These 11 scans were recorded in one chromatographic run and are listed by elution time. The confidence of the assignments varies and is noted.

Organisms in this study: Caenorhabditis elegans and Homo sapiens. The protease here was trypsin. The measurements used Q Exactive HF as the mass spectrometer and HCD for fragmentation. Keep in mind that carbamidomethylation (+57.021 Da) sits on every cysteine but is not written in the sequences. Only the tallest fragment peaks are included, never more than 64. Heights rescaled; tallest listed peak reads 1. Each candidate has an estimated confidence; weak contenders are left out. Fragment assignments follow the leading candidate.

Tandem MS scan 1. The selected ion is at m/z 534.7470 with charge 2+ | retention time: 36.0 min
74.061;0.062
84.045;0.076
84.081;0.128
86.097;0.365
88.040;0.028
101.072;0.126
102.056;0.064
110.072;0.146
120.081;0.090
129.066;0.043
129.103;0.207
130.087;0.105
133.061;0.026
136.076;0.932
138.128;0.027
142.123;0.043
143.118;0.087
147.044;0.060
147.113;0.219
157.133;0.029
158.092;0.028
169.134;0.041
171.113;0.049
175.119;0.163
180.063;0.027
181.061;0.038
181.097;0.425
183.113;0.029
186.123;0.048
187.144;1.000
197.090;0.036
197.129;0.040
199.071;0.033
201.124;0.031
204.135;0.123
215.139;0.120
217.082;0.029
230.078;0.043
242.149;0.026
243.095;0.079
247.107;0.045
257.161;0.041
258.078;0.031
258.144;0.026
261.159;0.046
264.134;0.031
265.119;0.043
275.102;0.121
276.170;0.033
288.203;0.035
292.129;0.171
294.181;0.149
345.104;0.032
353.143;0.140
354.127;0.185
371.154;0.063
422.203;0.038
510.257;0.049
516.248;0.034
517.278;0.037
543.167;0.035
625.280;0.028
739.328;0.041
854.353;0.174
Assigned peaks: 74.06: a1, 84.05: imm(E-H2O), 84.08: imm(K-NH3), 86.10: imm(L/I), 88.04: imm(D), 102.06: imm(E), 120.08: imm(F), 129.10: y1-H2O, 130.09: y1-NH3, 147.11: y1, 187.14: a2, 197.13: b2-H2O, 215.14: b2, 276.17: y2-H2O, 294.18: y2, 345.10: DND internal, 510.26: y4, 625.28: y5, 739.33: y6, 854.35: y7
Candidate sequences:
1. TIDNDSEFK | near certain, 99%
Modified residues: none; Formula: C45H69N11O19; Calculated monoisotopic mass: 1067.4771 Da; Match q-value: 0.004; Source protein: Collagen alpha-2(IV) chain (let-2, P17140); Taxon: Caenorhabditis elegans

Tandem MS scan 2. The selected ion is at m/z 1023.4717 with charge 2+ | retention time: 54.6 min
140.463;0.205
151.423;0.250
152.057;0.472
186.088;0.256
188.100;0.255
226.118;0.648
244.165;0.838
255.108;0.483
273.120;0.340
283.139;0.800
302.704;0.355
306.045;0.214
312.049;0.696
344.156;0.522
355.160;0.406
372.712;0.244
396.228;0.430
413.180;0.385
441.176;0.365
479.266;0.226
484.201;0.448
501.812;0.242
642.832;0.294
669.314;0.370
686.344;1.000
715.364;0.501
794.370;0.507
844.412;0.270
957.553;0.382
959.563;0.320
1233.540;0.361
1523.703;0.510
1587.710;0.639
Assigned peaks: 244.17: y2, 255.11: b3-H2O, 273.12: b3, 283.14: ANP internal, 344.16: b4, 355.16: PQE internal, 441.18: b5-NH3, 484.20: PQEE internal, 715.36: y6, 794.37: y13^2, 844.41: y7, 1587.71: y13
Candidate sequences:
1. GTNANPQEELM(+15.99)ETNQQPK at M+1 | very likely, 85%
Modified residues: oxidation on M11; Formula: C82H133N25O34S; Calculated monoisotopic mass: 2043.9167 Da; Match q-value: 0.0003; Source protein: Serine/threonine-protein kinase akt-1 (akt-1, Q17941); Taxon: Caenorhabditis elegans

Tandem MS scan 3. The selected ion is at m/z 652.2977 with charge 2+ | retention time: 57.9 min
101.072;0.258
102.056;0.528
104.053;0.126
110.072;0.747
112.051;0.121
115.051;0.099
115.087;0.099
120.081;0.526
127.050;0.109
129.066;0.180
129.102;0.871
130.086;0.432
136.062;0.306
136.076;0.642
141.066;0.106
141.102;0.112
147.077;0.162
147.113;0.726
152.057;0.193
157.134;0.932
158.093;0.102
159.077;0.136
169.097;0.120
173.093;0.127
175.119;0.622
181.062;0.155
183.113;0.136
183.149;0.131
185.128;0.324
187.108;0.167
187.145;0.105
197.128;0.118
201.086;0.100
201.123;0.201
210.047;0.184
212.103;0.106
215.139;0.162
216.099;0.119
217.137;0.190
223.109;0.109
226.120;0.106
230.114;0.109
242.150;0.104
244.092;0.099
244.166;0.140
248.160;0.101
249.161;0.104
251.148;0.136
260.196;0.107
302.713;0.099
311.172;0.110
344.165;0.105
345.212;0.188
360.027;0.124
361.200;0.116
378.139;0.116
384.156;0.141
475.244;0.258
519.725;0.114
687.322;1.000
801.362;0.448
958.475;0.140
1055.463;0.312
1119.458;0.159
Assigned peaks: 104.05: imm(M), 157.13: a2, 158.09: y1-NH3, 175.12: y1, 185.13: b2, 242.15: b3, 344.17: y5^2, 361.20: y2, 475.24: y3, 687.32: y5, 801.36: y6, 1055.46: y9-CH4SO, 1119.46: y9
Candidate sequences:
1. ALGNM(+15.99)NPDNWR | near certain, 99%
Modified residues: oxidation on M5; Formula: C54H82N18O18S; Calculated monoisotopic mass: 1302.5775 Da; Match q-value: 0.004

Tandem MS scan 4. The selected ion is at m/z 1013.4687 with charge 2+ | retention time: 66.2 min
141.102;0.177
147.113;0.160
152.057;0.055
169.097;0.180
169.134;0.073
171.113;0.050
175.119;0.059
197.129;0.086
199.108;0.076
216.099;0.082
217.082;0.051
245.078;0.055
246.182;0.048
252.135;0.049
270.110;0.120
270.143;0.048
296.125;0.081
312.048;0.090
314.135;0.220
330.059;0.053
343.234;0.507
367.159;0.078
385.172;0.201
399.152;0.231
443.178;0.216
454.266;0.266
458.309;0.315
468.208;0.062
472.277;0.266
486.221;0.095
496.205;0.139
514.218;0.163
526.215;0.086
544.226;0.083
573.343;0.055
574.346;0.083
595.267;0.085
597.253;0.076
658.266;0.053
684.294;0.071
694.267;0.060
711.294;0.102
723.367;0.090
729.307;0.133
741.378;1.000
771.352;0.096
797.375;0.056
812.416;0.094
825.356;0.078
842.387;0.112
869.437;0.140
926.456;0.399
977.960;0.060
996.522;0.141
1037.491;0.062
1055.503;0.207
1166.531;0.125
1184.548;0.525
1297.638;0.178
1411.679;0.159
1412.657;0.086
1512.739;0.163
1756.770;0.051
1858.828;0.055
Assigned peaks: 141.10: a2, 147.11: y1, 169.10: b2, 169.13: PV-CO internal, 171.11: PT-CO internal, 197.13: PV internal, 199.11: PT internal, 216.10: TN internal, 217.08: TD internal, 245.08: DE internal, 246.18: y2, 252.14: b3-H2O, 270.11: PGD internal, 270.14: b3, 296.13: PTD-H2O internal, 314.14: PTD internal, 343.23: y3, 367.16: b4-H2O, 385.17: b4, 399.15: PGDE internal, 443.18: PTDE internal, 454.27: y4-H2O, 472.28: y4, 486.22: a5, 496.21: b5-H2O, 514.22: b5, 544.23: PTDET internal, 597.25: b6-H2O, 658.27: PTDETN internal, 711.29: b7-H2O, 723.37: y7-H2O, 729.31: b7, 741.38: y7, 812.42: y8, 825.36: b8-NH3, 842.39: b8, 869.44: y9, 926.46: y10, 977.96: y19^2, 1037.49: y11-H2O, 1055.50: y11, 1166.53: y12-H2O, 1184.55: y12, 1297.64: y13, 1411.68: y14, 1512.74: y15, 1756.77: y17
Candidate sequences:
1. APTDETNIEEGGAPGDEPVK | near certain, 99%
Modified residues: none; Formula: C84H132N22O36; Calculated monoisotopic mass: 2024.9175 Da; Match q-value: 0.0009; Source protein: Caveolin-1 (cav-1, Q94051); Taxon: Caenorhabditis elegans

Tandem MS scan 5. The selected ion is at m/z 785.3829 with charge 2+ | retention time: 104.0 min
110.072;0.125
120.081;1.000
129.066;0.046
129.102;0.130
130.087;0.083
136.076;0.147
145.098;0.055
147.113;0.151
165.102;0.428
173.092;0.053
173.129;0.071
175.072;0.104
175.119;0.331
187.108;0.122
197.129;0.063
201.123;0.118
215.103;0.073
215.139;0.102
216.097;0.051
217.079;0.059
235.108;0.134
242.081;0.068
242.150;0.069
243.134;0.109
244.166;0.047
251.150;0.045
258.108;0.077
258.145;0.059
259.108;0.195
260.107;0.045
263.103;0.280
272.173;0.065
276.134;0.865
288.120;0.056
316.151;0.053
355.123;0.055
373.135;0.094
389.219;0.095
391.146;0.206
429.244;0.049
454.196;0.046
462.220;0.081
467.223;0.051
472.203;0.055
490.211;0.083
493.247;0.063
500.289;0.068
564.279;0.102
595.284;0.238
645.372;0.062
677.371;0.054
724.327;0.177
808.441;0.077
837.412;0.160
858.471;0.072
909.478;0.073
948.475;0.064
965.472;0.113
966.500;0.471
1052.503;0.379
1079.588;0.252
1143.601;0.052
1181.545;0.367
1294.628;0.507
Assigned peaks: 120.08: imm(F), 129.10: y1-H2O, 130.09: y1-NH3, 147.11: y1, 235.11: a2, 258.15: y2-NH3, 263.10: b2, 429.24: y4-CH4SO, 493.25: y4, 564.28: y5, 677.37: y6
Candidate sequences:
1. FDVSN(+0.98)SELLAM(+15.99)AQK | toss-up, 40%
2. FDVSNSELLAM(+15.99)AQK at M+1 | long shot, 25%
The 1 Da shift has two readings: isotope or deamidation.

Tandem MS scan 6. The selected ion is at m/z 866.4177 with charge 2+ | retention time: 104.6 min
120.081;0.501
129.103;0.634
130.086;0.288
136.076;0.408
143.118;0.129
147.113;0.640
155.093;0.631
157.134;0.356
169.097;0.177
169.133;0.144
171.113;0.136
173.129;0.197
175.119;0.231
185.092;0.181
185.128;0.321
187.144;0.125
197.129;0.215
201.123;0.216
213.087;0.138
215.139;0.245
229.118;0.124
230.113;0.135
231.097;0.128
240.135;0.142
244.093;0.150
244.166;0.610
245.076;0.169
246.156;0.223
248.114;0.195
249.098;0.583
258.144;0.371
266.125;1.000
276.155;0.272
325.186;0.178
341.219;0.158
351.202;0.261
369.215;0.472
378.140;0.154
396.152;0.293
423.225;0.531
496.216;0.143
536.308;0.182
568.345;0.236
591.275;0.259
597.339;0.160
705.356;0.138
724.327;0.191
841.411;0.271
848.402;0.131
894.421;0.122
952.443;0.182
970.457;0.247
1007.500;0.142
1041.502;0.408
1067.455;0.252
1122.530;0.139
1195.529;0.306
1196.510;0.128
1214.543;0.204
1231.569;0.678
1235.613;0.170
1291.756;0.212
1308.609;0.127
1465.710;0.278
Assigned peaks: 120.08: imm(F), 129.10: y1-H2O, 130.09: y1-NH3, 147.11: y1, 248.11: b2-H2O, 249.10: b2-NH3, 258.14: y2-H2O, 266.13: b2, 276.16: y2, 423.23: y3, 496.22: b4, 536.31: y4, 724.33: b6, 894.42: y7, 952.44: b8, 1007.50: y8, 1067.46: b9, 1122.53: y9, 1195.53: b10, 1235.61: y10, 1308.61: b11, 1465.71: y12
Candidate sequences:
1. HQTELDLDDQIFEK at M+1 | near certain, 99%
Modified residues: none; Formula: C75H115N19O28; Calculated monoisotopic mass: 1729.8159 Da; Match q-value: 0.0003; Source protein: DUF3278 domain-containing protein (C41G7.8, B0M0N4); Taxon: Caenorhabditis elegans

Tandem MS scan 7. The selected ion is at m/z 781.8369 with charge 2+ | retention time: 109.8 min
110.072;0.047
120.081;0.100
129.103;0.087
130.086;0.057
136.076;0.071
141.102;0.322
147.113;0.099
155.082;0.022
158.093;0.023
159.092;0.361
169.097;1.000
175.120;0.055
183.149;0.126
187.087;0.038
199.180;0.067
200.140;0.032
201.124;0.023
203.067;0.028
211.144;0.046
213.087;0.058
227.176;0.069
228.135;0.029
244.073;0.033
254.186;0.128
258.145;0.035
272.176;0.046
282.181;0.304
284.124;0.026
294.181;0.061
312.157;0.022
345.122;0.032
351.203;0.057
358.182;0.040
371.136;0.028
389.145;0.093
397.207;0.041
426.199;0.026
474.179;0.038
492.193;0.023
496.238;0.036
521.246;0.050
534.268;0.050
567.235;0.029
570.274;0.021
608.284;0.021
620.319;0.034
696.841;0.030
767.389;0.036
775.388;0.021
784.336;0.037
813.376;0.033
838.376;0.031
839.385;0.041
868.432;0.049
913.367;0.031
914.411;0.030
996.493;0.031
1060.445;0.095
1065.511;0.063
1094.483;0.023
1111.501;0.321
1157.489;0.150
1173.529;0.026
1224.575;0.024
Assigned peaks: 120.08: imm(F), 129.10: y1-H2O, 130.09: y1-NH3, 136.08: imm(Y), 147.11: y1, 159.09: imm(W), 203.07: b2, 258.15: y2-H2O, 371.14: b3-H2O, 389.15: b3, 496.24: y4, 784.34: y6, 913.37: y7, 1060.45: y8, 1173.53: y9
Candidate sequences:
1. SDWIFECQGYEK at M+1 | very likely, 95%
Modified residues: only the fixed ones; Formula: C70H96N16O23S; Calculated monoisotopic mass: 1560.6555 Da; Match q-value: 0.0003; Source protein: ACid Phosphatase family (acp-5, Q19390); Taxon: Caenorhabditis elegans

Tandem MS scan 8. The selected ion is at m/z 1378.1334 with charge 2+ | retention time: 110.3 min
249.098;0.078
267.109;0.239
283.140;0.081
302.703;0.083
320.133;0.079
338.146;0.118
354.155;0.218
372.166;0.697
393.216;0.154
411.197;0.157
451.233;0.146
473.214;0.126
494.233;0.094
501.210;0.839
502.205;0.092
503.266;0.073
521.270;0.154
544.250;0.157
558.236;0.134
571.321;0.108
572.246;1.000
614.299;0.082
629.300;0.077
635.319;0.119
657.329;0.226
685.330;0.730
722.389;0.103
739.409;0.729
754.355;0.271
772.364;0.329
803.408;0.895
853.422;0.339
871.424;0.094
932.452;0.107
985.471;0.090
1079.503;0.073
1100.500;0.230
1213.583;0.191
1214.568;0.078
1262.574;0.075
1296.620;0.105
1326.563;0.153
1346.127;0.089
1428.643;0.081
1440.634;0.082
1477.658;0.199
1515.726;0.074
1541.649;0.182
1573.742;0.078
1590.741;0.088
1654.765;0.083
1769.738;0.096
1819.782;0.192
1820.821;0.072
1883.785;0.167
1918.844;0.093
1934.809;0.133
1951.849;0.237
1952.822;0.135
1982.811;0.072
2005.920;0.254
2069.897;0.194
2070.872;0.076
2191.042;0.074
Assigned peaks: 249.10: HE-H2O internal, 267.11: HE internal, 283.14: PAN internal, 320.13: HEA-H2O internal, 338.15: HEA internal, 354.16: b3-H2O, 372.17: b3, 393.22: y3, 411.20: PANQ internal, 451.23: HEAL internal, 473.21: a4, 501.21: b4, 503.27: y4-H2O, 521.27: y4, 544.25: a5, 558.24: PANQM(+15.99) internal, 571.32: y5-CH4SO, 572.25: b5, 635.32: y5, 685.33: b6, 739.41: y7-CH4SO, 754.36: b7-H2O, 772.36: b7, 803.41: y7, 853.42: b8-H2O, 871.42: b8, 932.45: y8, 985.47: b9, 1079.50: y9, 1100.50: b10, 1213.58: b11, 1262.57: y11-CH4SO, 1296.62: b12-H2O, 1326.56: y11, 1440.63: y12, 1515.73: b14, 1654.77: y14, 1934.81: b17-NH3, 1951.85: b17, 2005.92: y18-CH4SO, 2069.90: y18
Candidate sequences:
1. AYHEALSVNDITNSCFEPANQM(+15.99)VK at M+1 | near certain, 99%
Modified residues: oxidation on M22; Formula: C117H180N32O41S2; Calculated monoisotopic mass: 2753.2425 Da; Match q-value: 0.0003

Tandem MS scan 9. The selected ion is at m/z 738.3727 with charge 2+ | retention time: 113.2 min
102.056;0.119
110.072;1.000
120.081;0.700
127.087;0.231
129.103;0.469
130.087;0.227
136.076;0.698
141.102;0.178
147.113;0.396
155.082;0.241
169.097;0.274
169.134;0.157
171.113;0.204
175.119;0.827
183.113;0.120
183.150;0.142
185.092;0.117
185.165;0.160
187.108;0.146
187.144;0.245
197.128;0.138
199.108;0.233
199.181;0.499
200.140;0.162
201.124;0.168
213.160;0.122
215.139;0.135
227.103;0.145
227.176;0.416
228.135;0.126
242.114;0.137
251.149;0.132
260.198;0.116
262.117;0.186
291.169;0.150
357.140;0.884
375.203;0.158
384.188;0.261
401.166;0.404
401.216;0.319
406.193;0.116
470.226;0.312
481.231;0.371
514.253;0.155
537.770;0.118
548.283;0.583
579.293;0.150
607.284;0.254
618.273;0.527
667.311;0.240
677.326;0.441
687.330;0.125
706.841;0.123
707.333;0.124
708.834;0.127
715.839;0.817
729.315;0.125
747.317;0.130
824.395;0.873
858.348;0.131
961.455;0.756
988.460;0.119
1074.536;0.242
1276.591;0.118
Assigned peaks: 102.06: imm(E), 120.08: imm(F), 129.10: y1-H2O, 130.09: y1-NH3, 147.11: y1, 187.11: y2-NH3, 199.18: a2, 227.18: b2, 291.17: y3, 406.19: y4, 618.27: y6, 747.32: y7, 858.35: y8-NH3, 988.46: y9
Candidate sequences:
1. ILFNLQEPDDSGK | near certain, 99%
Modified residues: none; Formula: C65H102N16O23; Calculated monoisotopic mass: 1474.7304 Da; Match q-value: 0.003; Source protein: Protein EFR3 homolog (efr-3, Q09263); Taxon: Caenorhabditis elegans

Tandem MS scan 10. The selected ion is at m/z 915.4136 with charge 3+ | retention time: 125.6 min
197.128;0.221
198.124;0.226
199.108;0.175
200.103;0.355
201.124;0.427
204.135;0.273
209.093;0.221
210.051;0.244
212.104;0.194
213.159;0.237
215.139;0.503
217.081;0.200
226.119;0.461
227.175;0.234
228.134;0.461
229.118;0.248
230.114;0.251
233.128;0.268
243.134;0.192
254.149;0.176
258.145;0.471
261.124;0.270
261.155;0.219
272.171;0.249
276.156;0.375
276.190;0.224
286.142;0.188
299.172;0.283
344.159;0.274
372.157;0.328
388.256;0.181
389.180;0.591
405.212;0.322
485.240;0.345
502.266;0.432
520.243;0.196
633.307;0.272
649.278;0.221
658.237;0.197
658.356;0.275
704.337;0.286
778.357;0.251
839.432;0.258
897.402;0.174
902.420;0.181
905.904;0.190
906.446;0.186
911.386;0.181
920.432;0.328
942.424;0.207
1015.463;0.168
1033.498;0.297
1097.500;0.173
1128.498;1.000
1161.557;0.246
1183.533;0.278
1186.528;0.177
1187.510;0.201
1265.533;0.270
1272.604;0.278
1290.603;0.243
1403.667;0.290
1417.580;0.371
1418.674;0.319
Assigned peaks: 197.13: b2-H2O, 204.14: y2, 215.14: b2, 254.15: b3-H2O, 405.21: y4, 520.24: y5, 649.28: y6, 911.39: y8, 942.42: b9, 1015.46: y17^2, 1128.50: y19^2, 1417.58: y12
Candidate sequences:
1. LTGTDPEEVIRN(+0.98)AFQCFDEDNSGK at M+1 | toss-up, 60%
2. LTGTDPEEVIRNAFQ(+0.98)CFDEDNSGK at M+1 | long shot, 10%

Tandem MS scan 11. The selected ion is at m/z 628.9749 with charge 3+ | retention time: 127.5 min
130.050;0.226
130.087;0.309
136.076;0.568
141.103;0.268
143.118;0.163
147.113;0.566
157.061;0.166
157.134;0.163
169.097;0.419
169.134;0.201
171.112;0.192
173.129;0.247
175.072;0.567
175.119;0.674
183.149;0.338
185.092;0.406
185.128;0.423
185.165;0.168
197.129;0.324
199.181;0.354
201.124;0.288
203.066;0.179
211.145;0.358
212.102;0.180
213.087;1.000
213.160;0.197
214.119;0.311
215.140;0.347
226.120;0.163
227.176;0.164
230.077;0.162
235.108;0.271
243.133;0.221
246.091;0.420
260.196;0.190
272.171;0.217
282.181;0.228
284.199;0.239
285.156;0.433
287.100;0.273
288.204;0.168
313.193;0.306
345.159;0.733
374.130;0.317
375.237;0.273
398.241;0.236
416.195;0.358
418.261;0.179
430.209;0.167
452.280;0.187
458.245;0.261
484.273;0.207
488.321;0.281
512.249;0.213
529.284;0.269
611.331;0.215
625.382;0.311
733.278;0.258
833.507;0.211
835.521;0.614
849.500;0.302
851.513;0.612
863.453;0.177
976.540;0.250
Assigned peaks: 175.07: a2, 175.12: y1, 203.07: b2, 288.20: y2, 313.19: y5^2, 375.24: y3, 418.26: y7^2, 488.32: y4, 625.38: y5, 835.52: y7
Candidate sequences:
1. DSP(+15.99)DFSGNDVPLHLSIR | long shot, 30%
2. DSPDFSGNDVP(+15.99)LHLSIR | long shot, 5%
The site of the modification is ambiguous.